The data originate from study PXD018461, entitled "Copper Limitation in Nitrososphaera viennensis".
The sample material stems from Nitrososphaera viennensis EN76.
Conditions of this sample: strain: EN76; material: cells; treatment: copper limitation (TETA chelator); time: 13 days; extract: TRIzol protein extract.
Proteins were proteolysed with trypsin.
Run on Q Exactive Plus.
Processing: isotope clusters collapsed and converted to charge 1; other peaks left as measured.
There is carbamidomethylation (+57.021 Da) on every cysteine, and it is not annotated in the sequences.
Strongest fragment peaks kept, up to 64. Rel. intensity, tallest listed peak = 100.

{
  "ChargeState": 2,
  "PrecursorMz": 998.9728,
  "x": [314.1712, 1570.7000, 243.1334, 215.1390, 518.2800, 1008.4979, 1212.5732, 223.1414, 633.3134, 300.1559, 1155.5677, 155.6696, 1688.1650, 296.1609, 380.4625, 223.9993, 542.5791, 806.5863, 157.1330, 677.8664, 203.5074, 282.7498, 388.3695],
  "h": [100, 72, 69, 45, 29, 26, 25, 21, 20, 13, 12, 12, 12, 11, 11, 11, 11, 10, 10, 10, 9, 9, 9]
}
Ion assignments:
518.2800 → y4
633.3134 → y5
1008.4979 → y8
1155.5677 → y9
1212.5732 → y10
1570.7000 → y13
243.1334 → b2
314.1712 → b3
296.1609 → b3-H2O
215.1390 → a2
300.1559 → int. AID
First choice: ELAIDENGFFDLDELEK (prob. 0.99)
Modified residues: none | Calculated monoisotopic mass: 1995.9313 Da | Mass error: -0.1 ppm | Intensity explained: 76% | Bonds covered: 8 of 16 | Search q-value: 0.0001 | Source protein: Putative cysteine desulfurase (csd, A0A060HNY5) | Taxon: Nitrososphaera viennensis | Observed mass: 1995.931 Da | Order not shown by the fragments: E1-L2, D5-N7, F10-L12, E14-K17